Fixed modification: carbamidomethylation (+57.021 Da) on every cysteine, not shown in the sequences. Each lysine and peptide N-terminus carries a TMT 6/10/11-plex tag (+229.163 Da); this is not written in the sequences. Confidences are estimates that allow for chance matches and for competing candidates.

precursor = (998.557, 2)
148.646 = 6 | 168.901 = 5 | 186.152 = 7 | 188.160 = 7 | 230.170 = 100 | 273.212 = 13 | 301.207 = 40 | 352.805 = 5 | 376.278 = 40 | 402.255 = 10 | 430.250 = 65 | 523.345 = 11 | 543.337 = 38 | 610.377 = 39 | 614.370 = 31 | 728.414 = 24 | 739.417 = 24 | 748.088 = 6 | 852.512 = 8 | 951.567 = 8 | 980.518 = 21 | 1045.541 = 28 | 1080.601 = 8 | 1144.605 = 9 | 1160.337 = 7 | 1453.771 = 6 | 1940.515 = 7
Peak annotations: {"376.278": "y1 +K", "523.345": "y2 +F", "610.377": "y3 +S", "739.417": "y4 +E", "852.512": "y5 +L", "951.567": "y6 +V", "1080.601": "y7 +E", "1453.771": "y11", "301.207": "b1 +A", "430.250": "b2 +E", "543.337": "b3 +L", "614.370": "b4 +A", "728.414": "b5 +N", "1045.541": "b8 +STE", "1144.605": "b9 +V", "273.212": "a1", "402.255": "a2", "230.170": "cleaved tag"}
Rank 1: AELANSTEVLESFK 99%
Mods: only the fixed ones
Calculated monoisotopic mass: 1995.0930 Da
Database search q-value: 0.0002
Protein: Integrator complex subunit 10 (INTS10, Q9NVR2)
Position in protein: 401-414
Residues the ladder does not order: S6-T7

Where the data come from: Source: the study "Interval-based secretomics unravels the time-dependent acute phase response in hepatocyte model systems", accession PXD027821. Sample: Homo sapiens. Recorded for this sample: material: secretome (cell culture supernatant). For digestion, trypsin was used. Measured on Q Exactive.